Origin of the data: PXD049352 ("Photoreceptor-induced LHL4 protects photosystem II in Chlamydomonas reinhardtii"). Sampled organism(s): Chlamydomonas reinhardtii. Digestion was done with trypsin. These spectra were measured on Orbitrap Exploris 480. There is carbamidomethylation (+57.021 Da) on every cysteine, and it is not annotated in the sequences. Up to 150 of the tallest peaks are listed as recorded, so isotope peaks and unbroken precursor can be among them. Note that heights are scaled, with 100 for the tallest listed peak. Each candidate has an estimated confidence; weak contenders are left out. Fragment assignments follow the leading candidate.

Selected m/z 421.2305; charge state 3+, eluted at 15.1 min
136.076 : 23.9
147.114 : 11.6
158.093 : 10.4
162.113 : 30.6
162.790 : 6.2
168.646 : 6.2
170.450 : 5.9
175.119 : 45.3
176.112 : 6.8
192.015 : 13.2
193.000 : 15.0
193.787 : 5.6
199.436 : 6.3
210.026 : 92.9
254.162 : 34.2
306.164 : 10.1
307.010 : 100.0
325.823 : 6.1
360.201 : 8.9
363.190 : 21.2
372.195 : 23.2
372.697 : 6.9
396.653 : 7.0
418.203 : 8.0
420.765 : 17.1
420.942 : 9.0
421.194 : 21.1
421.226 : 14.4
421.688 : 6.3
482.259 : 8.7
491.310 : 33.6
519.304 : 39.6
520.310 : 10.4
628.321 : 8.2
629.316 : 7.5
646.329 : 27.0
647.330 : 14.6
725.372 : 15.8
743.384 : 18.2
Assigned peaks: 175.119 [y1 +R], 360.201 [y3 +QG], 646.329 [y6 +GTQ], 743.384 [y7 +P], 372.195 [y7(2+)], 254.162 [b2 +RP], 176.112 [b3(2+) +P], 519.304 [b5 +PA], 158.093 [y1-NH3], 628.321 [y6-H2O], 725.372 [y7-H2O], 363.190 [y7-H2O(2+)], 491.310 [a5], 372.697 [y7(2+) 13C], 520.310 [b5 13C], 647.330 [y6 13C]
ID: RPPPAPGTQQGR (prob. 99%)
Modified residues: none
Molecular formula: C53H88N20O16
Monoisotopic mass: 1260.6687 Da
Mass error: +0.8 ppm
Intensity explained: 43%
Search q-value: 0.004
Taxon: Chlamydomonas reinhardtii
Observed mass: 1260.670 Da
Stretches of unproven order: R1-P2, P4-A5, G7-Q9, Q10-G11